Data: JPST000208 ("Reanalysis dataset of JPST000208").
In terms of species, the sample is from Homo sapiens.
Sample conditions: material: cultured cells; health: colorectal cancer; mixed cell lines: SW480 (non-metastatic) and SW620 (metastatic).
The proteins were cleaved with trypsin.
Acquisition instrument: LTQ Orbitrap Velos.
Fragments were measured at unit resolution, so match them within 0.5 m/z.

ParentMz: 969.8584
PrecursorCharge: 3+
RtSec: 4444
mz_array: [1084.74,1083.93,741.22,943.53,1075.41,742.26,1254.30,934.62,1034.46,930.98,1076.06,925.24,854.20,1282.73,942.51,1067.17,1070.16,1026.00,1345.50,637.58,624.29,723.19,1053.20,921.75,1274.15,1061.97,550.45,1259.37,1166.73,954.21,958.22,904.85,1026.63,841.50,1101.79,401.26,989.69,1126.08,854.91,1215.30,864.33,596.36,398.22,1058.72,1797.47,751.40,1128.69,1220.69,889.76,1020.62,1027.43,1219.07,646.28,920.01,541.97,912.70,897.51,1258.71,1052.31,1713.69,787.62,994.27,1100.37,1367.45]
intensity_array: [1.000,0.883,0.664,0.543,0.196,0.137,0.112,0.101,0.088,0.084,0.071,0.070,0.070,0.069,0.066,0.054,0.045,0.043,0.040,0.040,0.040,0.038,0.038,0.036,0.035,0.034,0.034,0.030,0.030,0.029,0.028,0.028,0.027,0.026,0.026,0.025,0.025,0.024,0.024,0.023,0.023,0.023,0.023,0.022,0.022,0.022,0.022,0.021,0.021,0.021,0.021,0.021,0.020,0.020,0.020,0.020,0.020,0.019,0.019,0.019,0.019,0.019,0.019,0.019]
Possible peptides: {"RITKLDQILLNGNNITM(+15.99)LVPGGEGPEV": 0.90}
Formula: C126H215N35O41S
Calculated monoisotopic mass: 2906.5535 Da
Intensity explained: 43%
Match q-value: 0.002
Species: Homo sapiens
Peaks accounted for:
ion	m/z
b19 2+	1083.93
y8	741.22
b19-H2O 2+	1075.41
y8 isotope	742.26
b23 2+	1254.30
b18 2+	1034.46
b26 3+	930.98
b15 2+	854.20
b24 2+	1282.73
y4	401.26
y17	1713.69